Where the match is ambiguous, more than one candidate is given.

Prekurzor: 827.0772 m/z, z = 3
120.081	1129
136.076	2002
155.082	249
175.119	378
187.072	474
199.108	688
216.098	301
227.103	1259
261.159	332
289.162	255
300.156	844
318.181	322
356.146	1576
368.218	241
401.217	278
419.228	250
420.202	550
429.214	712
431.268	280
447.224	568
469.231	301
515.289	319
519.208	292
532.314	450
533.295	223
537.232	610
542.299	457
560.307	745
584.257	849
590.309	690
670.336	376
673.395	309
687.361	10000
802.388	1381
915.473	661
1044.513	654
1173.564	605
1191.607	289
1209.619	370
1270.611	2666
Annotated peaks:
| m/z | ion |
|---|---|
| 120.08 | imm F |
| 136.08 | imm Y |
| 155.08 | int PG |
| 175.12 | y_1 |
| 187.07 | b_2 |
| 199.11 | int PE-CO |
| 216.10 | int TN |
| 227.10 | int PE |
| 261.16 | int LF |
| 289.16 | y_2 |
| 300.16 | b_3 |
| 318.18 | int GLF |
| 356.15 | int PEE |
| 419.23 | a_4 |
| 420.20 | y_3 |
| 429.21 | b_4-H2O |
| 431.27 | int GLFL |
| 447.22 | b_4 |
| 469.23 | int PEEI |
| 519.21 | int YPEE |
| 532.31 | a_5 |
| 542.30 | b_5-H2O |
| 560.31 | b_5 |
| 584.26 | int PEEID |
| 590.31 | y_5 |
| 670.34 | y_6-NH3 |
| 673.40 | b_6 |
| 687.36 | y_6 |
| 802.39 | y_7 |
| 915.47 | y_8 |
| 1044.51 | y_9 |
| 1173.56 | y_10 |
| 1191.61 | b_11-H2O |
| 1209.62 | b_11 |
| 1270.61 | y_11 |
Plausible peptides:
1. EGLFLIGTTNYPEEIDPGLMNR	99%
Formula: C110H171N27O36S; Bonds covered: 15 of 21; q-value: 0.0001; Organism: Bacillus subtilis; Measured neutral mass: 2478.210 Da

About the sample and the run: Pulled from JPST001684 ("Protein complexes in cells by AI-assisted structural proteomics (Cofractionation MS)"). Species sampled: Bacillus subtilis subsp. subtilis str. 168. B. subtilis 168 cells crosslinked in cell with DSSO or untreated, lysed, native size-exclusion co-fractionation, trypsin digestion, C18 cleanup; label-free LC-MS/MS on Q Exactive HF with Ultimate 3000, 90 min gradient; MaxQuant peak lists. Proteolytic enzyme: trypsin.